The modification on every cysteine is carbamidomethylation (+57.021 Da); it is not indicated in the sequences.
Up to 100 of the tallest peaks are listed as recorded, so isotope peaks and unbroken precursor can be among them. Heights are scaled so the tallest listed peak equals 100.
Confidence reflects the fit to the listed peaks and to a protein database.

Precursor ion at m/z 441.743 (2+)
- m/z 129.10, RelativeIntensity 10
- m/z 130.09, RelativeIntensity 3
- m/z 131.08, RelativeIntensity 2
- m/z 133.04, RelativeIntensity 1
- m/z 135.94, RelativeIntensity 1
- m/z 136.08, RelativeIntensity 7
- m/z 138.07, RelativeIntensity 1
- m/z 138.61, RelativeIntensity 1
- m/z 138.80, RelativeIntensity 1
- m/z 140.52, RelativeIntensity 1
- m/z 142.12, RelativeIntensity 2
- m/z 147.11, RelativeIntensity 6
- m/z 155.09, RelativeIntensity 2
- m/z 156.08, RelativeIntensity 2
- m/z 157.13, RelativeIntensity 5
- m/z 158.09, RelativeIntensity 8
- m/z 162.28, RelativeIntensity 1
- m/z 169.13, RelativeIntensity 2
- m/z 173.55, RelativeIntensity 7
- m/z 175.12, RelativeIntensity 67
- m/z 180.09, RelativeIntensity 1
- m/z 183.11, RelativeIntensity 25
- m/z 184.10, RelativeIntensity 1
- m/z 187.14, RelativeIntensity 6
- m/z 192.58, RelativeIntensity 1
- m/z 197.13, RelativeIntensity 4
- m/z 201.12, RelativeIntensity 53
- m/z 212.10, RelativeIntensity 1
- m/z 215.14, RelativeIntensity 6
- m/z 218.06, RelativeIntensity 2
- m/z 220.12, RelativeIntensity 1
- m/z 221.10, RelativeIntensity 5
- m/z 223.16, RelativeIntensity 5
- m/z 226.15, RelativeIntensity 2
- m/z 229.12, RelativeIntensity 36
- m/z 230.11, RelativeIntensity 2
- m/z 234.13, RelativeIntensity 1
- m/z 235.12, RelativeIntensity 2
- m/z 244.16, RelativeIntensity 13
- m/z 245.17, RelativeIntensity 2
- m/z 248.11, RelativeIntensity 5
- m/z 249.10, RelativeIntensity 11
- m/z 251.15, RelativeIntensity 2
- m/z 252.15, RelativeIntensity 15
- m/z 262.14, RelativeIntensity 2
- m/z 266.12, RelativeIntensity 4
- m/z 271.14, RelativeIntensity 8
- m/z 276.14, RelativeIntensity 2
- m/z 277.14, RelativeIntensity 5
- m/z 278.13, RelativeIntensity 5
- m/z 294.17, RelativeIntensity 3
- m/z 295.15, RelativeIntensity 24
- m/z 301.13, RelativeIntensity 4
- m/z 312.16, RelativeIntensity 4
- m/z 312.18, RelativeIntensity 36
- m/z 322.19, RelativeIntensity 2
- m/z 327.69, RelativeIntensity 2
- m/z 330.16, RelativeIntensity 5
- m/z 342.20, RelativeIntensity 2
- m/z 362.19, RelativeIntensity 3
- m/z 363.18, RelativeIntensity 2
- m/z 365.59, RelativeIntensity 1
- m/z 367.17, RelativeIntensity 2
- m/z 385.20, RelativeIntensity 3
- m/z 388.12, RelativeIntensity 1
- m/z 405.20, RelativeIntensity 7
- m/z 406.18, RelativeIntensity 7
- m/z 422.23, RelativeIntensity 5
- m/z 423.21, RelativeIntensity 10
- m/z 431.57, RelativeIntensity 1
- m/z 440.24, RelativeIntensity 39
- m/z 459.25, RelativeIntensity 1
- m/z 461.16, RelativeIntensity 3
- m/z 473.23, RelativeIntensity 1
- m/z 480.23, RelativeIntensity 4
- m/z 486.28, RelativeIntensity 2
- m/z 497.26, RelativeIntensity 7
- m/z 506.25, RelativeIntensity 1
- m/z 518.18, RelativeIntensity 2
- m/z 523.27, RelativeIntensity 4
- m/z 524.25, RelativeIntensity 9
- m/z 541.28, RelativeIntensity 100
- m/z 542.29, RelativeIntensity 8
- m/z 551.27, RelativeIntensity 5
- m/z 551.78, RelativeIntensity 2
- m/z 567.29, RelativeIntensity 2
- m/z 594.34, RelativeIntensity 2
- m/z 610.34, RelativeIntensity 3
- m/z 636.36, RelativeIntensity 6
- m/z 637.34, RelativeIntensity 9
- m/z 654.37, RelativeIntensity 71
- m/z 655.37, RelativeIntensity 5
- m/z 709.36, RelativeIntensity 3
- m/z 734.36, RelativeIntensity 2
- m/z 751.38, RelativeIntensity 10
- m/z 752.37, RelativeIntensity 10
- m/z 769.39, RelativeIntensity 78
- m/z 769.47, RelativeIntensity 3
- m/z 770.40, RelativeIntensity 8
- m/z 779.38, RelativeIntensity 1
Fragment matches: 158.09 -> y_1-NH3 | 175.12 -> y_1 | 187.14 -> int. LT-CO | 197.13 -> int. LT-H2O | 201.12 -> a_2 | 212.10 -> int. TQ-H2O | 215.14 -> int. LT | 229.12 -> b_2 | 230.11 -> int. TQ | 262.14 -> y_4-H2O^2+ | 266.12 -> int. QH | 271.14 -> y_4^2+ | 294.17 -> y_2-H2O | 295.15 -> y_2-NH3 | 312.16 -> int. DLT-H2O | 312.18 -> y_2 | 327.69 -> y_5^2+ | 330.16 -> int. DLT | 342.20 -> b_3 | 367.17 -> int. TQH | 385.20 -> y_6^2+ | 422.23 -> y_3-H2O | 423.21 -> y_3-NH3 | 523.27 -> y_4-H2O | 524.25 -> y_4-NH3 | 541.28 -> y_4 | 542.29 -> y_4 M+1 | 636.36 -> y_5-H2O | 637.34 -> y_5-NH3 | 654.37 -> y_5 | 655.37 -> y_5 M+1 | 751.38 -> y_6-H2O | 752.37 -> y_6-NH3 | 769.39 -> y_6 | 770.40 -> y_6 M+1
Candidate: LDLTQHR, secure, 98%
PTMs: none
Chemical formula: C37H63N13O12
Monoisotopic mass: 881.4719 Da
Backbone bonds with an ion: 5 of 6
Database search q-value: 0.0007
Precursor neutral mass: 881.471 Da

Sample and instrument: Proteins were subjected to digestion with trypsin. Note that the instrument was Orbitrap Fusion.